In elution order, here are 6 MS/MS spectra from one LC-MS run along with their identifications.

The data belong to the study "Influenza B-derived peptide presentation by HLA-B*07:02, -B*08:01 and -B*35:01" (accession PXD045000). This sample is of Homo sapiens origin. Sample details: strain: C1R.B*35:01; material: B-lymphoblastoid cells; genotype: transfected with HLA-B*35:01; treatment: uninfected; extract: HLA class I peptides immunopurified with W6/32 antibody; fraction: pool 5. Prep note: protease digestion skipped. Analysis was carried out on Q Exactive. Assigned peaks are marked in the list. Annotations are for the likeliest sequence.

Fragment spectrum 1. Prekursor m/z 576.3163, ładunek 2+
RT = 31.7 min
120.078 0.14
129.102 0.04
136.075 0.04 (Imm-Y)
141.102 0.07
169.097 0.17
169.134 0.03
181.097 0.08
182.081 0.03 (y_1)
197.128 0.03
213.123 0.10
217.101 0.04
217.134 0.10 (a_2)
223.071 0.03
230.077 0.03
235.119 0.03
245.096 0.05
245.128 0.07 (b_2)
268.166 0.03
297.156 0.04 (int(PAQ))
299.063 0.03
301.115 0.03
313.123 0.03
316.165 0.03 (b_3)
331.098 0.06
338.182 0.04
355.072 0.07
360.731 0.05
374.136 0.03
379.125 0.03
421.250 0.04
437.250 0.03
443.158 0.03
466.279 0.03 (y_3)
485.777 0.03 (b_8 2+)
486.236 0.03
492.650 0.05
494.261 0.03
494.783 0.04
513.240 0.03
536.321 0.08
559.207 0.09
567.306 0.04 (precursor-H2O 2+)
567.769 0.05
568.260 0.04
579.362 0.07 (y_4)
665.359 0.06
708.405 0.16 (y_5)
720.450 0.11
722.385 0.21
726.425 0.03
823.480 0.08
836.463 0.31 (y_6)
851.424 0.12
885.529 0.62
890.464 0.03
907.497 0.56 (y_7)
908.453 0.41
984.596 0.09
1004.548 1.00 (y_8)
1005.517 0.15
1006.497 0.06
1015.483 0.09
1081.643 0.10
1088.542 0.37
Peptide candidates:
- FPAQELRKY [98%]
Probably co-isolated: M[Oxidation]PGEGEVVRY, 2+, precursor 576.78. Ions: b_2 245.096, y_2 338.182, y_3 437.250, y_4 536.321, y_5 665.359, y_6 722.385, y_7 851.424, y_8 908.453

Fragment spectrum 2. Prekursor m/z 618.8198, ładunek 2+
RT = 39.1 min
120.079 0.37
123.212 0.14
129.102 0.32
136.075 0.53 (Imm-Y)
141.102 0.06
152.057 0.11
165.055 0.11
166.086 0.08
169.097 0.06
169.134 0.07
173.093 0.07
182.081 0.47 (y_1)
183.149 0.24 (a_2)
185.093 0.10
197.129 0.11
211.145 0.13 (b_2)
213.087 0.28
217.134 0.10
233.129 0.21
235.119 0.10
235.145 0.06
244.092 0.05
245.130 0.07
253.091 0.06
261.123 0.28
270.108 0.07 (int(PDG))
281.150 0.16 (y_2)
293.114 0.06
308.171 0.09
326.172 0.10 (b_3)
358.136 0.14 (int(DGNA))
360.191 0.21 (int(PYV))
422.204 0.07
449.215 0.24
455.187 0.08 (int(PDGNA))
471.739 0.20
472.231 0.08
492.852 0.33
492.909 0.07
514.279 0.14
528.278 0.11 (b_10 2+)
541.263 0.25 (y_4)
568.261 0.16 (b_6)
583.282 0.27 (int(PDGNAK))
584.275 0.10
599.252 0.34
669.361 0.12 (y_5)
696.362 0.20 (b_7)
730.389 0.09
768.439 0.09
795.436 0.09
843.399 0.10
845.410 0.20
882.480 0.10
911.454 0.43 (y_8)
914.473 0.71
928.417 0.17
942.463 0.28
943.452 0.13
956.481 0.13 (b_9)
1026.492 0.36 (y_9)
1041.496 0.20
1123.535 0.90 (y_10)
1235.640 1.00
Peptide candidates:
- LPDGNAKPYVY [99%]

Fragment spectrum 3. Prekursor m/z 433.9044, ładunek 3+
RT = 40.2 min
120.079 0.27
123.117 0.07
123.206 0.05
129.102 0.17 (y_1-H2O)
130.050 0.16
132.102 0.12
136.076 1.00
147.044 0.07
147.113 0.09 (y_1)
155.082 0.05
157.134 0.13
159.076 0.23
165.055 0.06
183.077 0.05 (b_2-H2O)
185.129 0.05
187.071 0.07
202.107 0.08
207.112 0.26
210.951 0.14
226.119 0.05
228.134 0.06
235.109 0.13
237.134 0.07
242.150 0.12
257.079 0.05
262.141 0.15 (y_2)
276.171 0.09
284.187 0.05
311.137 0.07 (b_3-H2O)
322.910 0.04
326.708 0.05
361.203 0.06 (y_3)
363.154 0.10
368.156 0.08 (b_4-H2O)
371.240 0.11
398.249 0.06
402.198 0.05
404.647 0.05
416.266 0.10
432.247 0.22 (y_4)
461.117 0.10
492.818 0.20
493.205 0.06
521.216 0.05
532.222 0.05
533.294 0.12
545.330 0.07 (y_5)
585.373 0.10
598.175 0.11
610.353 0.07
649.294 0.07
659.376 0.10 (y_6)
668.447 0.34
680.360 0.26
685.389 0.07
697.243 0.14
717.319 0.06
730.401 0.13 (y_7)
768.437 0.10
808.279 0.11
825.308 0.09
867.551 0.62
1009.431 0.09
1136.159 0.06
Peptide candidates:
- EAQGALANIAVDK [90%]

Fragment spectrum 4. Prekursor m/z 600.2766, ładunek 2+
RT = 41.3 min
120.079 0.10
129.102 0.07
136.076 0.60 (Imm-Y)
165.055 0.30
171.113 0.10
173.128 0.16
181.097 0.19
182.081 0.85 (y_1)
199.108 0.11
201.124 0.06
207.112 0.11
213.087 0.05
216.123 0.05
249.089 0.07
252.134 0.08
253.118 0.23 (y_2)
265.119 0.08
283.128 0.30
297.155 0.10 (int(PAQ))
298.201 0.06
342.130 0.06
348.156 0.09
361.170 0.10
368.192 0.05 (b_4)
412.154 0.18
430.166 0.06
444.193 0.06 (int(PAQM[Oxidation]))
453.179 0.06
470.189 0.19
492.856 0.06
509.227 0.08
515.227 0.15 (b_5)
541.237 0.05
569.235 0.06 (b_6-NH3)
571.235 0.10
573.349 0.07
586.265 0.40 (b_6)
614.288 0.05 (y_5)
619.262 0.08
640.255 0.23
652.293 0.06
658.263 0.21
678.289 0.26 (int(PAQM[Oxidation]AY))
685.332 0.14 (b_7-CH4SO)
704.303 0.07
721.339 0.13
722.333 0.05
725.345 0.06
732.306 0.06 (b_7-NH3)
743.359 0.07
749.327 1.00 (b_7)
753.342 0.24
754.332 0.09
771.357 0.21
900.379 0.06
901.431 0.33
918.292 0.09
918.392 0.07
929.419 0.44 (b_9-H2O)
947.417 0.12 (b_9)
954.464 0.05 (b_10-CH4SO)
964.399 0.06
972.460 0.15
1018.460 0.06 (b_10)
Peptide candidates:
- APAQM[Oxidation]AYPTAY [98%]
Probably co-isolated: TPDEQSIM[Oxidation]TY, 2+, precursor 600.76. Ions: b_2 199.108, y_2 283.128, y_3 430.166, b_5 571.235, b_6 658.263, b_7 771.357, b_8 918.392

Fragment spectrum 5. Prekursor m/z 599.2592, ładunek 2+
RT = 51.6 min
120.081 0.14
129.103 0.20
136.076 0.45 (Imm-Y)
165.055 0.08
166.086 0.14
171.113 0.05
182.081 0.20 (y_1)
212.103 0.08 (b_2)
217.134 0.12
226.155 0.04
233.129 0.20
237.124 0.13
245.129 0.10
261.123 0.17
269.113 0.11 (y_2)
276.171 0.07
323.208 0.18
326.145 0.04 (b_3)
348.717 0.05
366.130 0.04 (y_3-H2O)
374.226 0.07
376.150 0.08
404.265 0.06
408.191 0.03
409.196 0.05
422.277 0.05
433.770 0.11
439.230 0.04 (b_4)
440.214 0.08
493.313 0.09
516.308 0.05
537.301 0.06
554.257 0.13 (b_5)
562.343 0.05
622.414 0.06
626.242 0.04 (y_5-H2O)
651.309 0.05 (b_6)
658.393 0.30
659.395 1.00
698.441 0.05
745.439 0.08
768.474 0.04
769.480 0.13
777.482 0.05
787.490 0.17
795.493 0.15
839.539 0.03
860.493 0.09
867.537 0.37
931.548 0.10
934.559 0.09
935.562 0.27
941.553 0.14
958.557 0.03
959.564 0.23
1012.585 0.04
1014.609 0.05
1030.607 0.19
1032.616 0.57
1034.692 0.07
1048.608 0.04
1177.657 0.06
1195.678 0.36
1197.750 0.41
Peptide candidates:
- NPNIDPYDSY [90%]

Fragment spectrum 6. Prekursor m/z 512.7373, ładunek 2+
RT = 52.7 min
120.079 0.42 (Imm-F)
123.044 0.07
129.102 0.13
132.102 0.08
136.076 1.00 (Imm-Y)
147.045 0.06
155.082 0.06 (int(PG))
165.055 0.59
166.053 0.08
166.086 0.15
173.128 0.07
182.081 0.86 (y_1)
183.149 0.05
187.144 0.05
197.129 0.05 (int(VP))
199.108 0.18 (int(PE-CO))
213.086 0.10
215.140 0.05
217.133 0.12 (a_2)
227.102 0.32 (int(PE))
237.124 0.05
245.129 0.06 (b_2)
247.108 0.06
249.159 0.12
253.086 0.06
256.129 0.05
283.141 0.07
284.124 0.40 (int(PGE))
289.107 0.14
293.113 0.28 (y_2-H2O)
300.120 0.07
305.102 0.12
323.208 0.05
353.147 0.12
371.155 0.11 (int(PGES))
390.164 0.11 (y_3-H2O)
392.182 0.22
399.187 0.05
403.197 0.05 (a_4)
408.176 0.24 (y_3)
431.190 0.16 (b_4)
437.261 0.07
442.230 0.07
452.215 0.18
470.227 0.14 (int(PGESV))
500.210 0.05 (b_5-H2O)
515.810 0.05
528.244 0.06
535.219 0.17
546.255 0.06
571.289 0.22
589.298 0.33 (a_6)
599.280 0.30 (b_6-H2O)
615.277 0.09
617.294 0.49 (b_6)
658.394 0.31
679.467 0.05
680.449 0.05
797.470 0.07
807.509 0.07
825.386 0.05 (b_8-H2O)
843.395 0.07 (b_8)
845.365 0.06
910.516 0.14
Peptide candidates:
- FPGESVPEY [98%]